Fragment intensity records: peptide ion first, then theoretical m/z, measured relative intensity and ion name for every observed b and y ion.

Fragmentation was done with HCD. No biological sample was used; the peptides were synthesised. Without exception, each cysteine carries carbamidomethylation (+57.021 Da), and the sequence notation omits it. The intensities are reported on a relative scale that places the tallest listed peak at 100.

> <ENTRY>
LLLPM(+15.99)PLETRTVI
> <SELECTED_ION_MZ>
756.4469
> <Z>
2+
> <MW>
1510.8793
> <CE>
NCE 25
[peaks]
* (227.175,24) b2
* (340.259,6) b3
* (464.777,1) y8(2+)
* (538.294,2) y9(2+)
* (584.348,2) b5
* (586.821,100) y10(2+)
* (589.367,2) y5
* (643.363,18) y11(2+)
* (690.900,2) b12(2+)
* (718.409,1) y6
* (928.546,13) y8
* (1172.634,14) y10

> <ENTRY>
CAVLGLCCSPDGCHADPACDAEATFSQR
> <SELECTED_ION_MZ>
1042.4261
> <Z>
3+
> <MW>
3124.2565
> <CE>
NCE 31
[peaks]
* (175.119,7) y1
* (232.075,64) b2
* (331.143,100) b3
* (390.210,4) y3
* (444.228,6) b4
* (501.249,6) b5
* (614.333,5) b6
* (638.326,11) y5
* (709.363,13) y6
* (838.405,12) y7
* (909.442,38) y8
* (946.886,13) y17(2+)
* (1024.469,14) y9
* (1052.926,30) y19(2+)
* (1096.442,13) y20(2+)
* (1176.457,6) y21(2+)
* (1184.500,7) y10
* (1256.473,25) y22(2+)
* (1313.015,7) y23(2+)
* (1341.525,40) y24(2+)
* (1352.590,90) y12
* (1398.068,23) y25(2+)
* (1447.602,5) y26(2+)
* (1467.617,18) y13
* (1538.654,7) y14

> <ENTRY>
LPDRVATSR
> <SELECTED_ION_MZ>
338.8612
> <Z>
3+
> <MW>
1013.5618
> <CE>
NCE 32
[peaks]
* (175.119,26) y1
* (262.151,4) y2
* (345.206,31) y6(2+)
* (363.199,5) y3
* (402.720,26) y7(2+)
* (434.236,9) y4
* (451.246,100) y8(2+)
* (533.304,12) y5